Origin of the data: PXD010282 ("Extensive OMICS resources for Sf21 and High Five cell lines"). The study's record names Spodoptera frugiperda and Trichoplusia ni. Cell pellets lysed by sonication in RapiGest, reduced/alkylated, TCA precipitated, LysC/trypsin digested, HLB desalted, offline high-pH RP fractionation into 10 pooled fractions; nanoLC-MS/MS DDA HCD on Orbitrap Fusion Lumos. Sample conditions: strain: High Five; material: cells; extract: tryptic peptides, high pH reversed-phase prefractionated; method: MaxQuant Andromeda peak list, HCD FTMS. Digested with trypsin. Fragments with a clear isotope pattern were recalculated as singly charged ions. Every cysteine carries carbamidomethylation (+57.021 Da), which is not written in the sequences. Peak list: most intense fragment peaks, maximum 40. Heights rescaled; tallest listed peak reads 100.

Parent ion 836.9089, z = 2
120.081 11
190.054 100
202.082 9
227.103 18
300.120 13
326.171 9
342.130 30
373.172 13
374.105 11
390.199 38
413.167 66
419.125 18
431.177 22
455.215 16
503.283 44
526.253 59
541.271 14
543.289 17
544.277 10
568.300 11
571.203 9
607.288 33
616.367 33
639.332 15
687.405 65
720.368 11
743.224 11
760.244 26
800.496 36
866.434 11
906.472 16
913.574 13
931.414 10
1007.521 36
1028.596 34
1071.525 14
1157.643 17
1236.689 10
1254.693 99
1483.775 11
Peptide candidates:
* (+42.01)-M(+15.99)DNPEDLIALLNEK (0.99)
Monoisotopic mass: 1671.8026 Da; Precursor mass error: +0.4 ppm; Backbone bonds with an ion: 10 of 13; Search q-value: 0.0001; From protein: UPF0415 protein C7orf25 homolog (LOC113500758, A0A7E5WAH8); Species: Trichoplusia ni; Observed mass: 1671.803 Da; Order taken from the database: D2-N3, N12-K14
Fragment annotation: b1+ (190.054), internal PE (227.103), internal PED (342.130), y3-NH3+ (373.172), y3+ (390.199), b3+ (419.125), internal PEDL (455.215), y4+ (503.283), internal PEDLI (568.300), y5+ (616.367), internal PEDLIA (639.332), y6+ (687.405), b6-NH3+ (743.224), b6+ (760.244), y7+ (800.496), y8+ (913.574), y9+ (1028.596), y10+ (1157.643), y11-H2O+ (1236.689), y11+ (1254.693), y13+ (1483.775)